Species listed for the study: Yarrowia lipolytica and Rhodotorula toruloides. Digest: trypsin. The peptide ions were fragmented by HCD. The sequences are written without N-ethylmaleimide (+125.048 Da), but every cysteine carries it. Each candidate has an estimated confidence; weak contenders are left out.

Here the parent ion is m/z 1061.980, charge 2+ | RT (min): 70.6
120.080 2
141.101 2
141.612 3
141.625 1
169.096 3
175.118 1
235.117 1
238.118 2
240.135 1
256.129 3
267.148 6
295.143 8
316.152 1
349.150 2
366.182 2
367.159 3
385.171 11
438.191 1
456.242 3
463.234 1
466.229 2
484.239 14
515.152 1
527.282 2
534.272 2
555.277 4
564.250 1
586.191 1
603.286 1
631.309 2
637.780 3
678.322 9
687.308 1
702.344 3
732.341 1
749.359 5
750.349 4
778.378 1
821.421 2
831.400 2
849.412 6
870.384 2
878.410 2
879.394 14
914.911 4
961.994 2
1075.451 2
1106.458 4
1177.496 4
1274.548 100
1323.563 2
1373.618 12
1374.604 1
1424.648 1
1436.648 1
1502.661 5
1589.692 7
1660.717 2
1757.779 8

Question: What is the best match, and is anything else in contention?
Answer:
- FFAPASEVPACEAPSSMTR, secure, 99%

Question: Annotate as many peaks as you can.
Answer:
y11 1274.55
int(PASEV) 484.24
y16++ 879.39
y12 1373.62
int(PASE) 385.17
y6 678.32
y16 1757.78
b2 295.14
y14 1589.69
b8 849.41
a2 267.15
y13 1502.66
y7 749.36
b7 750.35
y17++ 914.91
y10 1177.50
y9 1106.46
y11++ 637.78
int(AP) 169.10
int(PAS) 256.13
y8 878.41
b3 366.18
a8 821.42
immonium F 120.08
b5 534.27
int(AP-CO) 141.10
y16-H2O++ 870.38
y15 1660.72
b8-H2O 831.40
int(PAS-H2O) 238.12
y12++ 687.31
b6-H2O 603.29
y1 175.12
b12 1374.60
y5-NH3 564.25
int(SEV) 316.15
int(APA) 240.14
b7-H2O 732.34
b4 463.23

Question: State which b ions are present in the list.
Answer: b2, b3, b4, b5, b7, b8 and b12.

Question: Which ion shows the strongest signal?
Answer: At m/z 1274.548: y11, corresponding to the last 11 residues (PACEAPSSMTR), charge 1+.

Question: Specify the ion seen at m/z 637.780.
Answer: Identity of m/z 637.780: y11++ - the last 11 residues (PACEAPSSMTR), charge 2+.